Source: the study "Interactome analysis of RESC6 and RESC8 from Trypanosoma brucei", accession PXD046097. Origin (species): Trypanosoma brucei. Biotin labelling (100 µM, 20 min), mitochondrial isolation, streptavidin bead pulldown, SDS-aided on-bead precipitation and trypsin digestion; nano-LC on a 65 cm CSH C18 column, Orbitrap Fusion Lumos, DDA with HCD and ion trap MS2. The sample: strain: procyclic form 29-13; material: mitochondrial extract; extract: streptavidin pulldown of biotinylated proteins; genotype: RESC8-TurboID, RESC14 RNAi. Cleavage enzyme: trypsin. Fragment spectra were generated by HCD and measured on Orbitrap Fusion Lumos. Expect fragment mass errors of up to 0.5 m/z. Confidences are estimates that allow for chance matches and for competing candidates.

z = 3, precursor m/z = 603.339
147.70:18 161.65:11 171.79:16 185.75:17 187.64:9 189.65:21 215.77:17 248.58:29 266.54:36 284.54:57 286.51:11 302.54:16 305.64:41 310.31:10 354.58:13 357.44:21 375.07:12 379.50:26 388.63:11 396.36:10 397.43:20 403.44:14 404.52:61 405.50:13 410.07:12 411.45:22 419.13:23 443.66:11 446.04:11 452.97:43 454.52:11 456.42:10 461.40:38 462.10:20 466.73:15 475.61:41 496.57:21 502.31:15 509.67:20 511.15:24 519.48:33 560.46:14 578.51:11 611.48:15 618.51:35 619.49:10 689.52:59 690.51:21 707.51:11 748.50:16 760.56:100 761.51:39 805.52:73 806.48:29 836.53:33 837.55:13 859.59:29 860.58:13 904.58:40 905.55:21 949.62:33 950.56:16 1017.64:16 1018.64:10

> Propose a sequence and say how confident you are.
GAHLKAEELVAAVDVGTK, probability 99%

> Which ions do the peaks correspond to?
305.64 y3 +GTK, 404.52 y4 +V, 519.48 y5 +D, 618.51 y6 +V, 689.52 y7 +A, 760.56 y8 +A, 859.59 y9 +V, 266.54 b3 +GAH, 379.50 b4 +L, 578.51 b6 +KA, 707.51 b7 +E, 354.58 b7^2, 836.53 b8 +E, 419.13 b8^2, 949.62 b9 +L, 475.61 b9^2, 502.31 b15^3 or y5-17, 560.46 b11^2 or b6-18, 405.50 y4 13C, 619.49 y6 13C, 690.51 y7 13C, 761.51 y8 13C, 837.55 b8 13C, 860.58 y9 13C, 950.56 b9 13C

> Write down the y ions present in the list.
y3, y4, y5, y6, y7, y8 and y9.